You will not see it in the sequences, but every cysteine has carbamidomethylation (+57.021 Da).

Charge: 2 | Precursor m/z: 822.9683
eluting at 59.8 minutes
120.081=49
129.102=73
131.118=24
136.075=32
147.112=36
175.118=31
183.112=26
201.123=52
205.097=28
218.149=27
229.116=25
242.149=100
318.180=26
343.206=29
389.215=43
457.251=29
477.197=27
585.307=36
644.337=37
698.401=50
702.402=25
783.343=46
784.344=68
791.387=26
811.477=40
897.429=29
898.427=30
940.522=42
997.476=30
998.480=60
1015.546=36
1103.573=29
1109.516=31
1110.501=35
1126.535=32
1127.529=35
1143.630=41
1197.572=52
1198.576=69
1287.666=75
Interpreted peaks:
y1 +K	147.112
y2 +A	218.149
y9	1015.546
y10 +K	1143.630
y12++ +FL	702.402
b2 +LQ	242.149
b3 +F	389.215
y1-H2O	129.102
y2-NH3	201.123
b10-NH3++	585.307
immonium F	120.081
Matches:
1) LQFLKDQALELQAK, probability 90%
Molecular formula: C75H125N19O22 | Monoisotopic mass: 1643.9247 Da | Mass error: -1.6 ppm | Protein match: Uncharacterized protein (A0A7M7Q3P4) | Species: Nasonia vitripennis | Observed mass: 1643.922 Da | Order taken from the database: L1-Q2, D6-Q12
Probable co-eluting peptide: EVEPSYEILQNPAR (2+), giving y1 175.118, b2 229.116, y3 343.206, y4 457.251, y7 811.477, y8 940.522, y9 1103.573, y11 1287.666

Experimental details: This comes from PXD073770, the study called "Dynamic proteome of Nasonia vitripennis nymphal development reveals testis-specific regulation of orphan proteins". The sample comes from Nasonia vitripennis. Peptides were produced with trypsin as the protease. The mass spectrometer was Q Exactive HF.